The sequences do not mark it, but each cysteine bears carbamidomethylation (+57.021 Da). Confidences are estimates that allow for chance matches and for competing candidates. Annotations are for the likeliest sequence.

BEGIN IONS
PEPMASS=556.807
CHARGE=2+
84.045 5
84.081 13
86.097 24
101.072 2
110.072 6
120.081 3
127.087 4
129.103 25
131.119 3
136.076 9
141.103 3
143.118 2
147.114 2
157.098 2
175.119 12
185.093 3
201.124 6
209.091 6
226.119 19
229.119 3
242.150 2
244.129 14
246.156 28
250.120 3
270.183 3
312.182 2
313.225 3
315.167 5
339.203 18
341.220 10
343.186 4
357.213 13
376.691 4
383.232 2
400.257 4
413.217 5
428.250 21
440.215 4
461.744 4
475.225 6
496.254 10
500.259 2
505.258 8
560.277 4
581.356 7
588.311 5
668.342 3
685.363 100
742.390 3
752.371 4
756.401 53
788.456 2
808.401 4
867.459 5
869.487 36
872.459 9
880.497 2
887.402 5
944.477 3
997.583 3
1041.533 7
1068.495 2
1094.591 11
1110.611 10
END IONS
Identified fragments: 175.12 [y1] | 246.16 [y2] | 475.23 [y5] | 588.31 [y6] | 685.36 [y7] | 343.19 [y7(2+)] | 756.40 [y8] | 869.49 [y9] | 997.58 [y10] | 244.13 [b2] | 357.21 [b3] | 428.25 [b4] | 867.46 [b9] | 668.34 [y7-NH3] | 226.12 [b2-H2O] | 339.20 [b3-H2O] | 400.26 [a4] | 313.23 [int. KLA] | 440.22 [int. PLGGD] | 84.08 [immonium K-NH3] | 86.10 [immonium L/I]
First choice: DKLAPLGGDAR
Conf.: very high, 99%
Modifications: none; Formula: C47H81N15O16; Species: Pseudomonas aeruginosa; Residues whose order the peaks leave open: G7-D9

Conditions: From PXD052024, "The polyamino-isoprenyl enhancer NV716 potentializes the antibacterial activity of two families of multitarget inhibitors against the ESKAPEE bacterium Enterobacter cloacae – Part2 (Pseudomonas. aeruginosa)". Derived from Pseudomonas aeruginosa BWHPSA046. Experimental condition: strain: PAO1; material: total cell lysate; extract: streptavidin enrichment of desthiobiotin-clicked proteins. Digestion was done with trypsin. Mass spectrometer used: Q Exactive Plus. Note that fragments of known charge are reported as if singly charged.